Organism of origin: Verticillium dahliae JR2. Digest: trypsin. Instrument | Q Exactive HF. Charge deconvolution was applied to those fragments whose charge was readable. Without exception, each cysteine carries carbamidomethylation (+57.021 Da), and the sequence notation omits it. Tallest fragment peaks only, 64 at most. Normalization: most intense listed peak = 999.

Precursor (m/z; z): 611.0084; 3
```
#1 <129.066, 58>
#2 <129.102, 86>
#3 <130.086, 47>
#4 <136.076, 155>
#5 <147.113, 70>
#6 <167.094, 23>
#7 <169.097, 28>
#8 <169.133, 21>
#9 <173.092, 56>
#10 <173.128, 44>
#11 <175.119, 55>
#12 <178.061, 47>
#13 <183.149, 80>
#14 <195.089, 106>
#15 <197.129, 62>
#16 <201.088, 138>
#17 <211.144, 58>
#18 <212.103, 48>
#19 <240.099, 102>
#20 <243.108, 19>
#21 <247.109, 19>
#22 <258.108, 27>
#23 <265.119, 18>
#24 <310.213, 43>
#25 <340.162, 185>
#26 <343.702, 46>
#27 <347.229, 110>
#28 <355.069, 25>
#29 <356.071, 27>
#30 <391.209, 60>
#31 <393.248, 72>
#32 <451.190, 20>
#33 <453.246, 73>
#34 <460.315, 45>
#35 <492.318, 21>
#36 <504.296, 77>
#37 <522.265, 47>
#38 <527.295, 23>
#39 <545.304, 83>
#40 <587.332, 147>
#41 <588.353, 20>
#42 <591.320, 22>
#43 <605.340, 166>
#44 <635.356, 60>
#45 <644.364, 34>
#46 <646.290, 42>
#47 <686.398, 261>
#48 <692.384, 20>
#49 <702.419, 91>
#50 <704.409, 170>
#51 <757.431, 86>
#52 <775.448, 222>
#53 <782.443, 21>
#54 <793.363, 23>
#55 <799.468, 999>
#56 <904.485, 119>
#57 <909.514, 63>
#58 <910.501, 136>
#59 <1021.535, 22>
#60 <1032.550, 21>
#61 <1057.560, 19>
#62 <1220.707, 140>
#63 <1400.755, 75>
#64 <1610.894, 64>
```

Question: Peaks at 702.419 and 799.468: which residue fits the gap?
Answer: The separation is 97.049, consistent with proline (P) at residue mass 97.053.

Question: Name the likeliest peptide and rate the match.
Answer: GHPVLTVAEQPNQISIK
Match probability: 99%

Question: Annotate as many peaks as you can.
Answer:
147.113	y_1
347.229	y_3
460.315	y_4
702.419	y_6
799.468	y_7
195.089	b_2
391.209	b_4
504.296	b_5
605.340	b_6
704.409	b_7
775.448	b_8
904.485	b_9
1032.550	b_10
129.102	y_1-H2O
130.086	y_1-NH3
782.443	y_7-NH3
909.514	y_8-H2O
910.501	y_8-NH3
587.332	b_6-H2O
686.398	b_7-H2O
343.702	b_7-H2O^2+
757.431	b_8-H2O
167.094	a_2
169.133	int(PV-CO)
173.092	int(AE-CO)
197.129	int(PV)
201.088	int(AE)
212.103	int(PN)
240.099	int(EQ-H2O)
243.108	int(NQ)
258.108	int(EQ)
310.213	int(PVL)
340.162	int(QPN)
453.246	int(PNQI)